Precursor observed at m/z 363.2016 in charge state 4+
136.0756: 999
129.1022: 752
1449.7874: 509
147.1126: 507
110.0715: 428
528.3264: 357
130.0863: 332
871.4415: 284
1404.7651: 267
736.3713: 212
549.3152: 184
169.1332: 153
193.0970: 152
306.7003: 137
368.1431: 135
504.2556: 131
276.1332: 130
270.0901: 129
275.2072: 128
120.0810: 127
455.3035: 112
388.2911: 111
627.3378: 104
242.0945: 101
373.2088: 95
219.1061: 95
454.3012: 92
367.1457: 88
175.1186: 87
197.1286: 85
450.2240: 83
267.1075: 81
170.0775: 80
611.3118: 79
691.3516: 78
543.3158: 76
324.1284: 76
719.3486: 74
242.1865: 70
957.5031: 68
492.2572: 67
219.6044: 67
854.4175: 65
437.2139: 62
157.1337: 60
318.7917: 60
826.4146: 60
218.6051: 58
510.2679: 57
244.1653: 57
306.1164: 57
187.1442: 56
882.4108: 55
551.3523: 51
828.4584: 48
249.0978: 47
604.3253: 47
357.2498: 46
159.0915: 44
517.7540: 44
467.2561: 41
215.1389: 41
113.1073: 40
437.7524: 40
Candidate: HEGLK(cam)NYYLKK (good, 90%)
Mods: carbamidomethylation on K5
Elemental formula: C67H104N18O18
Error: -0.2 ppm
Explained intensity: 51%
Bonds covered: 9 of 10
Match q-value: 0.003
Precursor neutral mass: 1448.777 Da
Order taken from the database: H1-E2
Fragment ions: 136.0756 [Y immonium], 129.1022 [y1-H2O], 1449.7874 [p], 147.1126 [y1], 110.0715 [H immonium], 130.0863 [y1-NH3], 736.3713 [b6], 275.2072 [y2], 388.2911 [y3], 450.2240 [b7++], 267.1075 [b2], 324.1284 [b3], 719.3486 [b6-NH3], 437.2139 [b4], 306.1164 [b3-H2O], 882.4108 [b7-NH3], 551.3523 [y4], 828.4584 [y6], 249.0978 [b2-H2O], 604.3253 [b5-H2O]

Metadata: Species: Mus musculus. Sample conditions: material: testis; genotype: wild type; treatment: anti-DNALI1 immunoprecipitation; extract: anti-DNALI1 immunoprecipitate; method: Orbitrap Fusion HCD DDA. The proteins were cleaved with trypsin. Charge deconvolution was applied to those fragments whose charge was readable.